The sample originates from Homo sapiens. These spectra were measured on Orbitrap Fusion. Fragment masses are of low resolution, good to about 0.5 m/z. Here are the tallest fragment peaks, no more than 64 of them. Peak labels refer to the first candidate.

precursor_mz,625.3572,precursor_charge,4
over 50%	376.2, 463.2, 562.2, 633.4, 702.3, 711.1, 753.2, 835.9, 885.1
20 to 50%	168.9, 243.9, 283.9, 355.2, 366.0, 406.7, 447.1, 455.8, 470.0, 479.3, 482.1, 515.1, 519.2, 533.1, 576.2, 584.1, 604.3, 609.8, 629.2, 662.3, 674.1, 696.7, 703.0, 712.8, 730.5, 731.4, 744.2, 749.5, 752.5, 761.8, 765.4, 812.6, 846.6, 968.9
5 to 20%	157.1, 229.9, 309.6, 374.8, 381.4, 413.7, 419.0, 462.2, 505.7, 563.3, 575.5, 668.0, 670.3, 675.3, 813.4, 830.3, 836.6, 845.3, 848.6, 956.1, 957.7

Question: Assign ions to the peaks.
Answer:
366.0	y5++
376.2	y1
413.7	b4-H3PO4++
463.2	y2
562.2	y3
563.3	y3 iso1
633.4	y4
668.0	b8-H2O++
730.5	y5
845.3	y6
885.1	b12++
968.9	b14++

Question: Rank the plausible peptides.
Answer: [TMT6plex]-K[TMT6plex]GS[Phospho]LLIDSSTIDPAVSK[TMT6plex]
P(correct): 90%

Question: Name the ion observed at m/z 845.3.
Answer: That's y6 at m/z 845.3, in other words the last 6 residues (DPAVSK), charge 1+.